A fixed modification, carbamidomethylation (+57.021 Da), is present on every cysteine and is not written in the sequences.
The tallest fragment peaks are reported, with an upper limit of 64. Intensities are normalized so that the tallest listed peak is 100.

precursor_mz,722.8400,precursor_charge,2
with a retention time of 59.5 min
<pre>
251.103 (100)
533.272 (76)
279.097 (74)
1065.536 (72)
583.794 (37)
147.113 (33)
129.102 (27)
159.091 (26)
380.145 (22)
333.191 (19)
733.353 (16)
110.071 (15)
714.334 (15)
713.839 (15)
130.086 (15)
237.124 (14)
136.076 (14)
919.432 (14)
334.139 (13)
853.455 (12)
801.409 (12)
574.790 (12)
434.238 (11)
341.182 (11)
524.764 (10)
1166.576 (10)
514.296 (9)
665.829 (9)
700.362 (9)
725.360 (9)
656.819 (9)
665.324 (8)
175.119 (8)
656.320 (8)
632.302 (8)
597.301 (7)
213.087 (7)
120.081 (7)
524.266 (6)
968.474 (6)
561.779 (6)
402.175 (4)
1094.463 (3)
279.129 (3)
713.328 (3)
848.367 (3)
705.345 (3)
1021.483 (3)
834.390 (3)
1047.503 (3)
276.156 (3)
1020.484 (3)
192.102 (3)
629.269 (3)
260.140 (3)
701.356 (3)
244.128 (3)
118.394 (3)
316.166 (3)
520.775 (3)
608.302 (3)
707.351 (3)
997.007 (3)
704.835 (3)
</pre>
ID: DYTPDKQYTWK (near certain)
Mods: none
Elemental formula: C67H93N15O21
Calculated monoisotopic mass: 1443.6670 Da
Mass error: -1.1 ppm
Protein match: Vitellogenin (NEMVEDRAFT_v1g205229, A7S177)
Observed mass: 1443.665 Da
Order not shown by the fragments: none
Fragment ions: 129.102 y1-H2O, 130.086 y1-NH3, 136.076 Y immonium, 147.113 y1, 159.091 W immonium, 213.087 internal PD, 244.128 internal DK, 251.103 a2, 279.097 b2, 316.166 y2-NH3, 333.191 y2, 341.182 internal PDK, 380.145 b3, 434.238 y3, 524.266 y8-H2O++, 524.764 y8-NH3++, 533.272 y8++, 574.790 y9-H2O++, 583.794 y9++, 597.301 y4, 632.302 internal PDKQY, 656.320 y10-H2O++, 656.819 y10-NH3++, 665.324 y10++, 665.829 y10++ M+1, 707.351 y5-H2O, 713.839 prec-H2O++, 714.334 prec-NH3++, 725.360 y5, 733.353 internal PDKQYT, 848.367 b7, 853.455 y6, 968.474 y7, 1065.536 y8, 1166.576 y9

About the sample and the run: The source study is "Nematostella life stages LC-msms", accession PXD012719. The biological source of the sample is Nematostella vectensis. Proteins were proteolysed with trypsin. Fragmentation by HCD; spectra measured on Q Exactive.